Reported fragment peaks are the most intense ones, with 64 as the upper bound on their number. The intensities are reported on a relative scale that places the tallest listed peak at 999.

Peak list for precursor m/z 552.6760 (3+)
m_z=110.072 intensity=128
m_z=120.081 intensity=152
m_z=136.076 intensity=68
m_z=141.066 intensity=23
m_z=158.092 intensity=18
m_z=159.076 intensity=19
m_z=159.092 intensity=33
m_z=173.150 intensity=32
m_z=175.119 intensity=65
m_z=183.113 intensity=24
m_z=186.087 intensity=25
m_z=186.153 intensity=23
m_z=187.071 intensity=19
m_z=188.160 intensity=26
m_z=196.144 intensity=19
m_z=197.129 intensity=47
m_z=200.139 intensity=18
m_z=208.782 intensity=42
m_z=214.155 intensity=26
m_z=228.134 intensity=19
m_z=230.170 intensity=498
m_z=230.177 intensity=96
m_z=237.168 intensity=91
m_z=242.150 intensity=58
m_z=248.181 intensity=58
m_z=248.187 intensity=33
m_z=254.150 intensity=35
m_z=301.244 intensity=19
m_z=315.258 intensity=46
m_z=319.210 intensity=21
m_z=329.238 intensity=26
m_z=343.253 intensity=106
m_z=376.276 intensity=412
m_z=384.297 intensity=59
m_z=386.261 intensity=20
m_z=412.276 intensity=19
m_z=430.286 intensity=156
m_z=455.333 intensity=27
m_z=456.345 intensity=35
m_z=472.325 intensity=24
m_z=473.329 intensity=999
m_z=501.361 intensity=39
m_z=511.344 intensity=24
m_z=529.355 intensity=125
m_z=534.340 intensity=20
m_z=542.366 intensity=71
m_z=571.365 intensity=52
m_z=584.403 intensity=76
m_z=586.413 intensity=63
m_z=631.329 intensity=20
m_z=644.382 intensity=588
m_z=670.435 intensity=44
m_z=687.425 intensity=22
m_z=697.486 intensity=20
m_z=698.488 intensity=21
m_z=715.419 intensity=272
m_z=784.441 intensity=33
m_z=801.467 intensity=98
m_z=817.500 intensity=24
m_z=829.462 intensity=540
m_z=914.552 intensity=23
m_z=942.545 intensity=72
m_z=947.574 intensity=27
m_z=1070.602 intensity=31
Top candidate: (+229.16)-LSVDANLQIPK(+229.16) (near certain)
PTMs: a TMT 6/10/11-plex tag on the N-terminus and a TMT 6/10/11-plex tag on K11
Chemical formula: C69[13C]8H132N16[15N]2O21
Monoisotopic mass: 1655.0024 Da
Precursor mass error: +2.3 ppm
Intensity explained: 74%
Bonds covered: 10 of 10
Source protein: Pre-mRNA cleavage complex 2 protein Pcf11 (PCF11, O94913)
Location: 644-654
Organism: Homo sapiens
Order not shown by the fragments: none
Fragment matches:
AN-CO internal	158.092
DA-CO internal	159.076
AN internal	186.087
DA internal	187.071
NL-CO internal	200.139
LQ-CO internal	214.155
NL internal	228.134
whole tag	230.170
y2 2+	237.168
LQ internal	242.150
a1	315.258
b1	343.253
y1	376.276
b2-H2O	412.276
b2	430.286
y2	473.329
a3	501.361
b3-H2O	511.344
b3	529.355
y3	586.413
b4	644.382
a5	687.425
b5	715.419
a6	801.467
b6	829.462
a7	914.552
b7	942.545
b8	1070.602

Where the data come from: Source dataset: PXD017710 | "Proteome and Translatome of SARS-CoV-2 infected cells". Source species: Homo sapiens. Sample details: run type: fraction series; material: cells; fraction: 6. enzyme=trypsin. Spectra from Q Exactive HF, fragmentation method HCD.